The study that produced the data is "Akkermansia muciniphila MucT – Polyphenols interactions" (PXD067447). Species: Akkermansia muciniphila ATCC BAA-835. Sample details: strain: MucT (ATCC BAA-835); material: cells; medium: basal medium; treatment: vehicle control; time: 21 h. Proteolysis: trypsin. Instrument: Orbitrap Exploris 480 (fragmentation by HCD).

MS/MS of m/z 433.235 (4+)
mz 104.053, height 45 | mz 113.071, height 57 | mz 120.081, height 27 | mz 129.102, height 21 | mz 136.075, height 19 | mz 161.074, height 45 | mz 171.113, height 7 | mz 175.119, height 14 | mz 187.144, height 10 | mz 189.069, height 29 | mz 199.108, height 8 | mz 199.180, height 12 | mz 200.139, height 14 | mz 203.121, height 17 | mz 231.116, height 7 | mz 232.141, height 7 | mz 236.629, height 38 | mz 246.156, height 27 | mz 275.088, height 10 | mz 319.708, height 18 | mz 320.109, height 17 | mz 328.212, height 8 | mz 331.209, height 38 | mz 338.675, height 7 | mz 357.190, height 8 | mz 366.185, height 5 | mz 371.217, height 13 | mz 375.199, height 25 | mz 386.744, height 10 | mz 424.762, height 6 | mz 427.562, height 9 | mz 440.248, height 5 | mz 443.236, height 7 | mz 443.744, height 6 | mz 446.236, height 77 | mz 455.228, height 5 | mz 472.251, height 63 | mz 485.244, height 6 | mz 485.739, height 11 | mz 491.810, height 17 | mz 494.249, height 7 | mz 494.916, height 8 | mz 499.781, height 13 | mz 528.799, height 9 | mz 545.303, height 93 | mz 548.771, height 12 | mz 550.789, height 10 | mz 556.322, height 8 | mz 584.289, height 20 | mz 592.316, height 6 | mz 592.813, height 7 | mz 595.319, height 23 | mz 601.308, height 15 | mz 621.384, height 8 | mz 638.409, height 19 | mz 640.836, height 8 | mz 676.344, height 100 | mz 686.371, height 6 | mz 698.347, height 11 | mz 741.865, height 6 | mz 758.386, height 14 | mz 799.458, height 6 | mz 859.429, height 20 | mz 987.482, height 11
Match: LLKDESLKEMAPEAR
ID confidence: firm, 99%
Modified residues: none | Formula: C74H128N20O25S | Explained intensity: 21% | Protein: Tetratricopeptide TPR_2 repeat protein (Amuc_1240, B2URI0) | Location: 251-265 | Species: Akkermansia muciniphila | Precursor neutral mass: 1728.911 Da | Residues the ladder does not order: L1-S6, K8-E9, M10-A11
Fragment annotation: 104.053 [imm(M)], 175.119 [y(1)], 199.180 [a(2)], 236.629 [y(4)++], 246.156 [y(2)], 357.190 [y(3)-H2O], 375.199 [y(3)], 455.228 [y(4)-NH3], 472.251 [y(4)], 528.799 [b(9)++], 686.371 [b(6)], 799.458 [b(7)]
Probably co-isolated: GMMVDVGR [z=2] - 189.069 [b(2)], 232.141 [y(2)], 320.109 [b(3)], 331.209 [y(3)], 446.236 [y(4)], 545.303 [y(5)], 676.344 [y(6)]